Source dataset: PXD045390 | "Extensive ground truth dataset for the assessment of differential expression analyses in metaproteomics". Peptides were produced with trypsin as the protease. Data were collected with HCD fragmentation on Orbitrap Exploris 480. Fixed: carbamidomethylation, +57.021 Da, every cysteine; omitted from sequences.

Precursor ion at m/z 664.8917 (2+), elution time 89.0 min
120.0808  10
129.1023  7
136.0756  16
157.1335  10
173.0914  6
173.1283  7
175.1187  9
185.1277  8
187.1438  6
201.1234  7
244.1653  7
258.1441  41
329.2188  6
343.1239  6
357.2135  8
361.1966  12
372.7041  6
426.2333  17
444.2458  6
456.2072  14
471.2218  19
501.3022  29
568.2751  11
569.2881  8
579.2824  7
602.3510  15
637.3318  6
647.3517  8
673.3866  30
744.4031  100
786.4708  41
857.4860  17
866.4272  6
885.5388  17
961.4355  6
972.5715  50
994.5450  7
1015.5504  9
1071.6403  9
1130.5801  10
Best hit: SGLVSVLATPGTVK, near certain, 99%
Mods: none; Elemental formula: C59H105N15O19; Mass error: -1.7 ppm; Bonds covered: 7 of 13; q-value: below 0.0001; Neutral mass: 1327.769 Da
Annotated peaks: 972.5715 (y10) | 786.4708 (y8) | 258.1441 (b3) | 673.3866 (y7) | 501.3022 (y5) | 426.2333 (b5-H2O) | 885.5388 (y9) | 602.3510 (y6) | 157.1335 (internal-LA-CO) | 1071.6403 (y11) | 185.1277 (internal-LA) | 357.2135 (b4) | 129.1023 (y1-H2O) | 329.2188 (y3-H2O) | 173.0914 (internal-AT) | 444.2458 (b5)
Probably mixed in: LSDGTLPPEVFR (2+, m/z 665.85): 175.1187 (y1) | 201.1234 (b2) | 647.3517 (y5) | 744.4031 (y6) | 857.4860 (y7) | 1015.5504 (y9) | 1130.5801 (y10)